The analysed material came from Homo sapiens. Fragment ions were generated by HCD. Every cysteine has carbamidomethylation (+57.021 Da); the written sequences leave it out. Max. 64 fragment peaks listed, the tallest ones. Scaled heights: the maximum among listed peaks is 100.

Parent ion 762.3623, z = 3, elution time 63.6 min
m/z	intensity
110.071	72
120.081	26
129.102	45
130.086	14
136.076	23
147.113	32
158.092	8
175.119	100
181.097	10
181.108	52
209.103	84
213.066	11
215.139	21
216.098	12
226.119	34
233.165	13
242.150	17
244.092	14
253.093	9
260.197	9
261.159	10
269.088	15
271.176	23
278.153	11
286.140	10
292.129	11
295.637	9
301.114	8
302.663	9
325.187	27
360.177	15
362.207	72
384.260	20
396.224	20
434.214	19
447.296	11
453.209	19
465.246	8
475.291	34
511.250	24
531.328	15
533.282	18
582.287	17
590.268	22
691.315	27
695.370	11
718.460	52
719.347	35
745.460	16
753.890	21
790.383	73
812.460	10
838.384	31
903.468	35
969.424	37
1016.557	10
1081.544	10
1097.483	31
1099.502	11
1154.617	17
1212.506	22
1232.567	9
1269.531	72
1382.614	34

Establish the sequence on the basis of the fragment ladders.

The precursor has m/z 762.3623 and charge 3+, which gives a neutral mass of 2284.065 Da.

y ladder from the C-terminus, baseline water + proton = 19.018:
y1 175.119: +156.101 = R
y3 453.209: +278.090 = tentatively D + Y, or F + M, or M + M(+15.99), order unknown
y4 590.268: +137.059 = H
y5 691.315: +101.047 = T
y6 838.384: +147.069 = F
y7 969.424: +131.040 = M
y8 1097.483: +128.059 = Q
y9 1212.506: +115.023 = a mass that would fit D
y10 1269.531: +57.025 = G
y11 1382.614: +113.083 = L/I
MH+ minus the last y ion: 902.46 = unidentified residues

In the b series, reading runs from the N-terminus and begins at a proton (1.007):
b2 209.103: +208.096 = tentatively A + H, order unknown
b4 434.214: +225.111 = tentatively P + Q, order unknown
b5 533.282: +99.068 = V
b 719.347: +186.065 = tentatively W, or A + D, or E + G, order unknown
b 790.383: +71.036 = A
b 903.468: +113.085 = L/I
b 1016.557: +113.089 = L/I

These steps get as far as {208.096}{225.111}V{186.065}ALLG{115.023}QMFTH{278.090}R, leaving the gaps open. I and L are not distinguished.

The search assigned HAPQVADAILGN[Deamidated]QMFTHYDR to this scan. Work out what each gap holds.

The gap of 208.096 is HA, calculated 208.096.
The gap of 225.111 is PQ, calculated 225.111.
The gap of 186.065 is AD, calculated 186.064.
The gap of 115.023 is N[Deamidated], calculated 115.027.
The gap of 278.090 is YD, calculated 278.090.
Whole peptide: calculated 2284.070 Da, measured 2284.065.

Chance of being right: 95%
Peaks accounted for:
| m/z | ion |
|---|---|
| 110.071 | imm H |
| 120.081 | imm F |
| 136.076 | imm Y |
| 158.092 | y1-NH3 |
| 175.119 | y1 |
| 181.108 | a2 |
| 209.103 | b2 |
| 216.098 | int(N[Deamidated]Q-CO) |
| 226.119 | int(PQ) |
| 244.092 | int(N[Deamidated]Q) |
| 286.140 | int(VAD) |
| 295.637 | y4 2+ |
| 301.114 | int(GN[Deamidated]Q) |
| 302.663 | b6 2+ |
| 325.187 | int(PQV) |
| 360.177 | b7 2+ |
| 396.224 | int(APQV) |
| 434.214 | b4 |
| 453.209 | y3 |
| 511.250 | int(PQVAD) |
| 533.282 | b5 |
| 582.287 | int(PQVADA) |
| 590.268 | y4 |
| 691.315 | y5 |
| 719.347 | b7 |
| 790.383 | b8 |
| 838.384 | y6 |
| 903.468 | b9 |
| 969.424 | y7 |
| 1016.557 | b10 |
| 1097.483 | y8 |
| 1212.506 | y9 |
| 1269.531 | y10 |
| 1382.614 | y11 |